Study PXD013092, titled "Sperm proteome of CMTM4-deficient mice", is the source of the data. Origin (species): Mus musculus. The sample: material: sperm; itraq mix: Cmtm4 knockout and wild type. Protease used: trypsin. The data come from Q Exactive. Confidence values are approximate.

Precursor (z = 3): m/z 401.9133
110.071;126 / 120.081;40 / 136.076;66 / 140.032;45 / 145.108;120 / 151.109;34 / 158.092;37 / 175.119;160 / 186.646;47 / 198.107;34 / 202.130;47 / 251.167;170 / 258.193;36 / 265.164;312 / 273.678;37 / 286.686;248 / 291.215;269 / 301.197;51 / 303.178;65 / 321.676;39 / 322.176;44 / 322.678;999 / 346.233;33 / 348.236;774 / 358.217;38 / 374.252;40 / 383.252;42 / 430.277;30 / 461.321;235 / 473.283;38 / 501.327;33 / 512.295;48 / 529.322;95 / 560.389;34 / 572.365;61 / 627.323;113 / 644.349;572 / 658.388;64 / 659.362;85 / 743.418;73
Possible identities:
- (+144.10)-RVEDVLGK(+144.10) (almost certain)
PTMs: an iTRAQ 4-plex tag on the N-terminus and an iTRAQ 4-plex tag on K8
Error: -3.8 ppm
Matched intensity: 70%
Cleavages seen: 6 of 7
Protein's organism: Mus musculus
Observed mass: 1202.718 Da
Residues whose order the peaks leave open: V2-E3
What each peak is:
mz,ion
145.11,tag ion
151.11,b1^2
265.16,b3^2
291.22,y1
322.68,b4^2
348.24,y2
383.25,b2-17
461.32,y3
501.33,a3
512.30,b3-17
529.32,b3
560.39,y4
627.32,b4-17
644.35,b4
658.39,y5-17
743.42,b5